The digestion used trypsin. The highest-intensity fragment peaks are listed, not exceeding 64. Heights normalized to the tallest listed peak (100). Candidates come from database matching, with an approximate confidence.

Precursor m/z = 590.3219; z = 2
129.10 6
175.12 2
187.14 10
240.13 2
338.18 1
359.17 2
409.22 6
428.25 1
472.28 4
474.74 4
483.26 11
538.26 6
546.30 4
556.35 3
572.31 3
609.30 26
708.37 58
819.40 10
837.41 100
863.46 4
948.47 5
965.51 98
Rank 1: TIKEVAEAYR, confident, 99%
Elemental formula: C52H86N14O17 | Bond coverage: 8 of 9 | Measured neutral mass: 1178.629 Da | Residues the ladder does not order: T1-I2
Matched peaks:
  837.41 y7
  965.51 y8
  708.37 y6
  609.30 y5
  483.26 y8++
  819.40 y7-H2O
  187.14 a2
  538.26 y4
  409.22 y3
  948.47 y8-NH3
  472.28 b4
  474.74 y8-NH3++
  175.12 y1
  428.25 int(KEVA)
  338.18 y2